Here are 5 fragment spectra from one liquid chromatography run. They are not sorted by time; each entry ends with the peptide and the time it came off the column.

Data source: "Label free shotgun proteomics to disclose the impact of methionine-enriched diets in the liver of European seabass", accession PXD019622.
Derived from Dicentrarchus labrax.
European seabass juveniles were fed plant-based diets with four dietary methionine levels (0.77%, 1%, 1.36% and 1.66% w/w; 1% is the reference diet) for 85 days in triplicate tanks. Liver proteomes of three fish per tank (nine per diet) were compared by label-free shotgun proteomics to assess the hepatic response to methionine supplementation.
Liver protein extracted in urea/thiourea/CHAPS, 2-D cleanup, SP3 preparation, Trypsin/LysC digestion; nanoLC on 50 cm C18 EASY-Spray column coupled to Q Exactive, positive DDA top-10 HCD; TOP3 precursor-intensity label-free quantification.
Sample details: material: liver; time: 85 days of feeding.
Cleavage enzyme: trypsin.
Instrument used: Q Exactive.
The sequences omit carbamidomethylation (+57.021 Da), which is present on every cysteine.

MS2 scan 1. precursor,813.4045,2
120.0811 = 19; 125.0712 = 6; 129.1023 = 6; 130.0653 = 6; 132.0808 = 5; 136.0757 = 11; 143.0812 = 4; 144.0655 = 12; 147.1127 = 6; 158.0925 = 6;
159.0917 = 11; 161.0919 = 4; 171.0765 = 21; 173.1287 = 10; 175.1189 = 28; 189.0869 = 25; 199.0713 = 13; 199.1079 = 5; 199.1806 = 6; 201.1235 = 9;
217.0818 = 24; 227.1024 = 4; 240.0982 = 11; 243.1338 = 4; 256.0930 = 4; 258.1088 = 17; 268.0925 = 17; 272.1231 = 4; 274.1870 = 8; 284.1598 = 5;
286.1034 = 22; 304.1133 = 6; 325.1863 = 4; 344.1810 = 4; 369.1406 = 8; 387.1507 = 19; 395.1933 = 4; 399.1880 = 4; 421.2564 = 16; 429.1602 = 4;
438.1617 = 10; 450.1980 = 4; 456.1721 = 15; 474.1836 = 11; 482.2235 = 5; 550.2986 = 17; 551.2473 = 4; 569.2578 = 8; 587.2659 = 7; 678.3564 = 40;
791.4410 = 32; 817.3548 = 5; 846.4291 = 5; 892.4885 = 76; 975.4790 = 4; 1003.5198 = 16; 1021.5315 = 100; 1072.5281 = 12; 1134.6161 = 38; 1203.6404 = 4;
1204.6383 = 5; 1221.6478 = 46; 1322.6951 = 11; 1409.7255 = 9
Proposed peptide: DTSTSLETIQEFVR (very high)
Peaks accounted for: y(1)+ at 175.12 | y(2)+ at 274.19 | y(3)+ at 421.26 | y(4)+ at 550.30 | y(5)+ at 678.36 | y(6)+ at 791.44 | y(7)+ at 892.49 | y(8)+ at 1021.53 | y(9)+ at 1134.62 | y(10)+ at 1221.65 | y(11)+ at 1322.70 | y(12)+ at 1409.73 | b(2)+ at 217.08 | b(3)+ at 304.11 | y(1)-NH3+ at 158.09 | y(8)-H2O+ at 1003.52 | y(10)-H2O+ at 1203.64 | b(2)-H2O+ at 199.07 | b(3)-H2O+ at 286.10 | b(4)-H2O+ at 387.15 | b(5)-H2O+ at 474.18 | b(6)-H2O+ at 587.27 | b(8)-H2O+ at 817.35 | a(2)+ at 189.09 | int SL-CO at 173.13 | int SL at 201.12 | int QE-H2O at 240.10 | int LE at 243.13 | int QE at 258.11 | int LET at 344.18 | immonium F at 120.08 | y(10)-H2O+ isotope at 1204.64
RT: 122.4 min

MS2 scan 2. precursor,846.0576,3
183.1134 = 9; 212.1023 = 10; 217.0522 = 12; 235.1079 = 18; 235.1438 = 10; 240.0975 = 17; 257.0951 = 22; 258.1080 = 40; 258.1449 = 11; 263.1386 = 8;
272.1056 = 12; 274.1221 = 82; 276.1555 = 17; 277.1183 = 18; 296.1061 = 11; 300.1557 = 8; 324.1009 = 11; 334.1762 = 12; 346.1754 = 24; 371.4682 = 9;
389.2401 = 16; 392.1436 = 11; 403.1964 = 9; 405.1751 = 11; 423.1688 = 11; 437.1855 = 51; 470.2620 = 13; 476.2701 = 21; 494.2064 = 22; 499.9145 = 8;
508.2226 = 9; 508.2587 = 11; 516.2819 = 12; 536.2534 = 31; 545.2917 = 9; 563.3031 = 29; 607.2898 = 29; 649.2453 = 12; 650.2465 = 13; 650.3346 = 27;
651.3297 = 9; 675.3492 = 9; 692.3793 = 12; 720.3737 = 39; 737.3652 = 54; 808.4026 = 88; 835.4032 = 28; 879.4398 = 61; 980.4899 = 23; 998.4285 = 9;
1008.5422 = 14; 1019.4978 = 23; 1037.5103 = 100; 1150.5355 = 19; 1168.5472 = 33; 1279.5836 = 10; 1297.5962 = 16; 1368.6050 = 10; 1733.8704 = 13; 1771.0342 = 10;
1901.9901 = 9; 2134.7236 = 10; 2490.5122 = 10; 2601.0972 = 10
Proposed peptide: LCYVALDFEQEMGTAASSSSLEK (very high)
Peaks accounted for: y(2)+ at 276.16 | y(3)+ at 389.24 | y(4)+ at 476.27 | y(5)+ at 563.30 | y(6)+ at 650.33 | y(7)+ at 737.37 | y(8)+ at 808.40 | y(9)+ at 879.44 | y(10)+ at 980.49 | y(11)+ at 1037.51 | y(12)+ at 1168.55 | y(13)+ at 1297.60 | b(2)+ at 274.12 | b(3)+ at 437.19 | b(4)+ at 536.25 | b(5)+ at 607.29 | b(6)+ at 720.37 | b(7)+ at 835.40 | b(11)+ at 1368.61 | y(2)-H2O+ at 258.14 | y(5)-H2O+ at 545.29 | y(11)-H2O+ at 1019.50 | y(12)-H2O+ at 1150.54 | y(13)-H2O+ at 1279.58 | a(4)+ at 508.26 | a(6)+ at 692.38 | int YV-CO at 235.14 | int EQ-H2O at 240.10 | int EQ at 258.11 | int YV at 263.14 | int FE at 277.12 | int CY-CO at 296.11 | int ALD at 300.16 | int CY at 324.10 | int YVA at 334.18 | int DFE at 392.14 | int FEQ at 405.18 | int CYV at 423.17 | int CYVA at 494.21
RT: 131.3 min

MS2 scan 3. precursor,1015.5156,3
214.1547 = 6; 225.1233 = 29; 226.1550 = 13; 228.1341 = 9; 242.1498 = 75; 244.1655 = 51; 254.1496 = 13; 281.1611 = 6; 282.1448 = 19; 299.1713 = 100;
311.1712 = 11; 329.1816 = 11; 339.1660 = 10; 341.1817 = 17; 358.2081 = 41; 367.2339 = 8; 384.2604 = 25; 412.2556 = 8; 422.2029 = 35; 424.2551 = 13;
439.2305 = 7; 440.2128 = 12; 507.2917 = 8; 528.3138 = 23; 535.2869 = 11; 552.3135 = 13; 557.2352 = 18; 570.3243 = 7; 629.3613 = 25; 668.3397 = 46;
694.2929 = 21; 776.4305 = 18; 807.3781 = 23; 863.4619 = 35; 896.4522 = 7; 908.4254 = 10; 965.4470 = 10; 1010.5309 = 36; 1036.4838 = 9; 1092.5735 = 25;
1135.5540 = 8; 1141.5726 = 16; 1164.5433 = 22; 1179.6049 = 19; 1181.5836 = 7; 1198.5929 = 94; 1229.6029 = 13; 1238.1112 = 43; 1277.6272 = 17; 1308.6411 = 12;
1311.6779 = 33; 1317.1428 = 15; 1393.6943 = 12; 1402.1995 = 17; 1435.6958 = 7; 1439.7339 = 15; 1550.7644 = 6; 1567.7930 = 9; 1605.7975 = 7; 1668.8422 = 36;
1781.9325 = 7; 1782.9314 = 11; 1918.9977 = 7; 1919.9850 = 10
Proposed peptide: LQGLGTPGTWDHITQQIGMFSFTGLNPK (very high)
Peaks accounted for: y(2)+ at 244.17 | y(3)+ at 358.21 | y(5)+ at 528.31 | y(6)+ at 629.36 | y(7)+ at 776.43 | y(8)+ at 863.46 | y(9)+ at 1010.53 | y(10)+ at 1141.57 | y(11)+ at 1198.59 | y(12)+ at 1311.68 | y(13)+ at 1439.73 | y(14)+ at 1567.79 | y(15)+ at 1668.84 | y(16)+ at 1781.93 | y(17)+ at 1919.00 | y(22)++ at 1238.11 | y(24)++ at 1317.14 | y(26)++ at 1402.20 | b(2)+ at 242.15 | b(3)+ at 299.17 | b(4)+ at 412.26 | b(6)+ at 570.32 | b(15)+ at 1605.80 | y(2)-H2O+ at 226.16 | y(3)-NH3+ at 341.18 | y(14)-NH3+ at 1550.76 | y(22)-NH3++ at 1229.60 | y(24)-NH3++ at 1308.64 | y(26)-NH3++ at 1393.69 | b(2)-NH3+ at 225.12 | b(3)-H2O+ at 281.16 | b(3)-NH3+ at 282.14 | b(6)-H2O+ at 552.31 | a(2)+ at 214.15 | a(4)+ at 384.26 | int LN at 228.13 | int GLGT at 329.18 | int PGTWD at 557.24 | int PGTWDH at 694.29 | y(16)+ isotope at 1782.93 | y(17)+ isotope at 1919.99
RT: 143.4 min

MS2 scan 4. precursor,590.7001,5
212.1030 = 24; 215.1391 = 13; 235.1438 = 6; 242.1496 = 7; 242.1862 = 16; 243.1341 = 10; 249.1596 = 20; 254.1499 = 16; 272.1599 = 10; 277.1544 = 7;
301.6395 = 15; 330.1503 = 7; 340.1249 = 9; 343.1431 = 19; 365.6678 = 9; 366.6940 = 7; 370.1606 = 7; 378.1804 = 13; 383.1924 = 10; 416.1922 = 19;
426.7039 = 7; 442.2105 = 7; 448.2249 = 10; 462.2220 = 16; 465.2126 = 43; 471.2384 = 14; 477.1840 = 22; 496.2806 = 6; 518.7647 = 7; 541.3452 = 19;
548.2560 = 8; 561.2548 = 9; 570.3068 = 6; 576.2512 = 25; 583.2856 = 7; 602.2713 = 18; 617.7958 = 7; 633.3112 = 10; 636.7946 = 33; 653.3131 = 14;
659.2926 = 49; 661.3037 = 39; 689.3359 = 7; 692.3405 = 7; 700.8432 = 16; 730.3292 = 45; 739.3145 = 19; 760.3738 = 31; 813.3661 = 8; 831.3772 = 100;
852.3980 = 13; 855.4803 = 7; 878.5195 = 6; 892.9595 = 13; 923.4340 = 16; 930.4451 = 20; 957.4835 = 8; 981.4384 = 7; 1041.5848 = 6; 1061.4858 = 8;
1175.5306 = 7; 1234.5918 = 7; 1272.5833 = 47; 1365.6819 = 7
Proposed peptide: ALSDHHVYLEGTLLKPNMVTAGHSCAK (very high)
Peaks accounted for: y(3)+ at 378.18 | y(4)+ at 465.21 | y(5)+ at 602.27 | y(5)++ at 301.64 | y(6)+ at 659.29 | y(6)++ at 330.15 | y(7)+ at 730.33 | y(7)++ at 365.67 | y(8)+ at 831.38 | y(8)++ at 416.19 | y(9)+ at 930.45 | y(10)+ at 1061.49 | y(11)+ at 1175.53 | y(12)+ at 1272.58 | y(12)++ at 636.79 | y(13)++ at 700.84 | y(17)++ at 892.96 | y(18)++ at 957.48 | b(3)+ at 272.16 | b(6)+ at 661.30 | b(7)+ at 760.37 | b(8)+ at 923.43 | b(8)++ at 462.22 | b(9)++ at 518.76 | b(10)++ at 583.29 | y(8)-H2O+ at 813.37 | b(3)-H2O+ at 254.15 | b(12)-H2O++ at 653.31 | a(6)+ at 633.31 | int PN at 212.10 | int TL at 215.14 | int LK at 242.19 | int LE at 243.13 | int YL-CO at 249.16 | int YL at 277.15 | int SDH at 340.12 | int PNM at 343.14 | int PNMV at 442.21 | int KPNM at 471.24 | int SDHH at 477.18
RT: 64.9 min

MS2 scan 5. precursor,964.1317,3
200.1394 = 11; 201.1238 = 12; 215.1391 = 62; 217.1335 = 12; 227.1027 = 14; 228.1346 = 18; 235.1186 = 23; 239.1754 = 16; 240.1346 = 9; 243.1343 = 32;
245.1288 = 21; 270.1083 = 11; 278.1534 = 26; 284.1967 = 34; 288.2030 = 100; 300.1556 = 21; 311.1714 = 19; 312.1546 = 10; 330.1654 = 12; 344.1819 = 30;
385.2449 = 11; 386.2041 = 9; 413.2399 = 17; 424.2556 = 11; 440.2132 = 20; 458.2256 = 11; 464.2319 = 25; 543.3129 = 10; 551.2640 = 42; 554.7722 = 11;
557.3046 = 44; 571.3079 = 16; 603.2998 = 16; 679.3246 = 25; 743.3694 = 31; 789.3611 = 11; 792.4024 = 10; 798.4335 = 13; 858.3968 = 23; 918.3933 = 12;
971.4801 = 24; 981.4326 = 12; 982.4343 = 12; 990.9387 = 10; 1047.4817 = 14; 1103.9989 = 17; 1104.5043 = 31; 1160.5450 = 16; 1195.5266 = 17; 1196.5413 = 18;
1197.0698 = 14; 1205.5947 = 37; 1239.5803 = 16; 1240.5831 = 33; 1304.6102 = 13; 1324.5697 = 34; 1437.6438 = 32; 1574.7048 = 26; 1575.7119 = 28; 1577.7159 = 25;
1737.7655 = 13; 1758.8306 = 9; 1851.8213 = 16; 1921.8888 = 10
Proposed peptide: LGLESALNIQNYHLECNEIQSWMK (very high)
Peaks accounted for: y(2)+ at 278.15 | y(3)+ at 464.23 | y(4)+ at 551.26 | y(5)+ at 679.32 | y(6)+ at 792.40 | y(9)+ at 1195.53 | y(10)+ at 1324.57 | y(11)+ at 1437.64 | y(12)+ at 1574.70 | y(13)+ at 1737.77 | y(14)+ at 1851.82 | y(17)++ at 1104.00 | y(18)++ at 1160.55 | y(20)++ at 1239.58 | b(3)+ at 284.20 | b(4)+ at 413.24 | b(6)+ at 571.31 | b(8)+ at 798.43 | y(15)-H2O++ at 981.43 | a(4)+ at 385.24 | a(6)+ at 543.31 | int GLE at 300.16 | int LES-H2O at 312.15 | int LES at 330.17 | int SALN at 386.20 | int EIQS at 458.23 | y(17)++ isotope at 1104.50 | y(12)+ isotope at 1575.71
Probably co-isolated: TLEVEIEQGVRDEMEYPFIGEGEPHIDGEPGDLR, charge 4, m/z 964.70; its peaks: b(2)+ at 215.14 | y(2)+ at 288.20 | b(3)+ at 344.18 | y(5)+ at 557.30 | y(7)+ at 743.37 | y(8)+ at 858.40 | y(9)+ at 971.48 | y(11)+ at 1205.59 | y(15)+ at 1577.72 | b(15)+ at 1758.83 | b(16)+ at 1921.89
RT: 137.2 min